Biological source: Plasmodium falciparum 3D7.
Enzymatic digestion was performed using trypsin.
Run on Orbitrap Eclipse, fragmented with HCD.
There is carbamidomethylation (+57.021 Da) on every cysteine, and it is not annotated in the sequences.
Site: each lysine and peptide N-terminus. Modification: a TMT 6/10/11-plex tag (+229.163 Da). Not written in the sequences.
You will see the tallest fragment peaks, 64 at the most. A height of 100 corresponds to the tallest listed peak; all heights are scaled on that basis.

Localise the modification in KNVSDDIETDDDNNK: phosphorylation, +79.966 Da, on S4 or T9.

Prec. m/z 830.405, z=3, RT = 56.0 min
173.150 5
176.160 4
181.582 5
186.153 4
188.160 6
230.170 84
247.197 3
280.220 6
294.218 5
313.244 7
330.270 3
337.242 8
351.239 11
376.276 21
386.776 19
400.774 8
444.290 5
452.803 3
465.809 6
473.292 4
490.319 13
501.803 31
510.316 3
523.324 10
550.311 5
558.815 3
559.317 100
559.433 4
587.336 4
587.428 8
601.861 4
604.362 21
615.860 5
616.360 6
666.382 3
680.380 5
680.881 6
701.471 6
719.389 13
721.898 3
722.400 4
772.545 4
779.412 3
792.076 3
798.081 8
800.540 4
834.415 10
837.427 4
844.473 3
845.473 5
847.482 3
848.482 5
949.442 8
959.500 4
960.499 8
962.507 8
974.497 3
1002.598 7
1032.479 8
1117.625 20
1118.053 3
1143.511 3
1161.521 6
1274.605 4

The site turns out to be T9: KNVSDDIET(ph)DDDNNK. The assignment to T9 agrees with b5^2 at 501.803, b6^2 at 559.317 and b6 at 1117.625, while the assignment to S4 does not.

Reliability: 99%
Labelled peaks: 559.317: b6^2, 230.170: whole tag, 501.803: b5^2, 604.362: y3, 376.276: y1, 1117.625: b6, 490.319: y2, 719.389: y4, 351.239: b2^2, 834.415: y5, 1032.479: y7-H3PO4, 587.428: b1, 949.442: y6, 400.774: b3^2, 1002.598: b5, 701.471: b2, 616.360: b7^2 13C, 1161.521: y8-H3PO4, 680.881: b8^2 13C, 615.860: b7^2, 444.290: b4^2, 680.380: b8^2, 294.218: b1^2, 550.311: b6-H2O^2, 473.292: y2-NH3, 772.545: a3, 1274.605: y9-H3PO4, 587.336: y3-NH3, 559.433: a1, 722.400: b9-H3PO4^2 13C, 800.540: b3, 779.412: b10-H3PO4^2, 721.898: b9-H3PO4^2